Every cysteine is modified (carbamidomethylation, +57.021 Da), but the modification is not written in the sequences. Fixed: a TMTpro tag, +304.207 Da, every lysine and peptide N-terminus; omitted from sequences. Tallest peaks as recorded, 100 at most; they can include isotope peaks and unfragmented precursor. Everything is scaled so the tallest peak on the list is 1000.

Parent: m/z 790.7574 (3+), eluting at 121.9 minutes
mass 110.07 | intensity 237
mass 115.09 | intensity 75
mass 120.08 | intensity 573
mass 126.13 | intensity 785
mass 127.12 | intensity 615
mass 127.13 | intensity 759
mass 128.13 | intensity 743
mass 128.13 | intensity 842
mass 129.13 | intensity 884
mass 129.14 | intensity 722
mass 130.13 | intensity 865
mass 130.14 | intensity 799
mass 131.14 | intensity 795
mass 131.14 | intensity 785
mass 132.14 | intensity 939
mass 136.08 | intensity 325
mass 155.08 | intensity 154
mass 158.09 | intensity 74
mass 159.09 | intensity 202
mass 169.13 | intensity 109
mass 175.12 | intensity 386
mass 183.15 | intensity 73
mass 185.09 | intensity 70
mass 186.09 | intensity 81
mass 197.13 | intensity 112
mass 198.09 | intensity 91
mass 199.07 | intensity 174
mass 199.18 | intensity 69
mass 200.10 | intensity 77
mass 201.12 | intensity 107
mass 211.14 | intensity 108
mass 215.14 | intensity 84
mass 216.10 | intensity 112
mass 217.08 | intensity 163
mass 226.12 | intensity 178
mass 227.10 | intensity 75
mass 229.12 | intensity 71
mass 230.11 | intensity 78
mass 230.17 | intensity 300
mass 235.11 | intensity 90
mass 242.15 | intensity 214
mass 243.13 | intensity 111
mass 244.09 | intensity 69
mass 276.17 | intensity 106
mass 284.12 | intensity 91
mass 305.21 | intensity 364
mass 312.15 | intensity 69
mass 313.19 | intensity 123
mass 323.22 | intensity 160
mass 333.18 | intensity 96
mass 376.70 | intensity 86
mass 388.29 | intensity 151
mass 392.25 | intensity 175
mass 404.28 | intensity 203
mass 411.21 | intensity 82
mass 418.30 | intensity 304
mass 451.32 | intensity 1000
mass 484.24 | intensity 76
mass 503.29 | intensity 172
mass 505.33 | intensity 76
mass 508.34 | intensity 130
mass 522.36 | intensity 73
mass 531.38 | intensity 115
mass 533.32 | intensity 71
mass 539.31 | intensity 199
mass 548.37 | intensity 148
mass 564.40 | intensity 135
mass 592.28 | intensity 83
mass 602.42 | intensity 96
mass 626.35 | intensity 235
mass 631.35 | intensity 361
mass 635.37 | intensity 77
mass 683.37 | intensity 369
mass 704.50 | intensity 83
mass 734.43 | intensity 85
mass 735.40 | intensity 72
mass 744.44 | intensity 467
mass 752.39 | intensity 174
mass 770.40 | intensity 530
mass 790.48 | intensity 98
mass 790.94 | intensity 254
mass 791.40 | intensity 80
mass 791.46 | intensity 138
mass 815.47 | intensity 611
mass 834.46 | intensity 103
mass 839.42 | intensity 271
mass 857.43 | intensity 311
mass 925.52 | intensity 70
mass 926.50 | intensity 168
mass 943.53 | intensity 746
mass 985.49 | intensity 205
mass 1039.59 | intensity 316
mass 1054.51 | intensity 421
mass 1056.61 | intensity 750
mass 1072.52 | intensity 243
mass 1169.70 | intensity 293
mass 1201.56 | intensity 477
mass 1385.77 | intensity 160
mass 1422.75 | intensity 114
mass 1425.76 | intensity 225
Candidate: SFSGSSQSEIIQAIQNLTR (0.99)
Mods: only the fixed ones
Monoisotopic mass: 2369.2511 Da
Precursor error: -0.3 ppm
Bond coverage: 17 of 18
From protein: Rho guanine nucleotide exchange factor 28 (Arhgef28, P97433)
Organism: Mus musculus
Order not fixed by the main ion series: N16-L17
Labelled peaks: 120.08 -> imm. F, 126.13 -> reporter ion, 127.12 -> reporter ion, 127.13 -> reporter ion, 128.13 -> reporter ion, 128.13 -> reporter ion, 129.13 -> reporter ion, 129.14 -> reporter ion, 130.13 -> reporter ion, 130.14 -> reporter ion, 131.14 -> reporter ion, 131.14 -> reporter ion, 132.14 -> reporter ion, 158.09 -> y1-NH3, 175.12 -> y1, 197.13 -> int. LT-H2O, 198.09 -> int. SQ-H2O, 199.07 -> int. SE-H2O, 200.10 -> int. QA, 215.14 -> int. LT, 216.10 -> int. SQ, 217.08 -> int. SE, 235.11 -> int. FS, 242.15 -> int. IQ, 243.13 -> int. EI, 276.17 -> y2, 305.21 -> whole tag, 313.19 -> int. IQA, 392.25 -> b1, 503.29 -> y4, 539.31 -> b2, 626.35 -> b3, 631.35 -> y5, 683.37 -> b4, 744.44 -> y6, 752.39 -> b5-H2O, 770.40 -> b5, 815.47 -> y7, 839.42 -> b6-H2O, 857.43 -> b6, 925.52 -> y8-H2O, 926.50 -> y8-NH3, 943.53 -> y8, 985.49 -> b7, 1039.59 -> y9-NH3, 1054.51 -> b8-H2O, 1056.61 -> y9, 1072.52 -> b8, 1169.70 -> y10, 1201.56 -> b9, 1385.77 -> y12

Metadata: The sample was taken from Mus musculus. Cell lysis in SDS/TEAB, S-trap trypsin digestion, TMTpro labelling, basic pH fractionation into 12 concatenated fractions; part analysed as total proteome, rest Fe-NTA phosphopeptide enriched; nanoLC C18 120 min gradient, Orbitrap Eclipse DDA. Conditions of this sample: material: chondrocytes; extract: total protein (unenriched); fraction: 01. Protein cleavage by trypsin.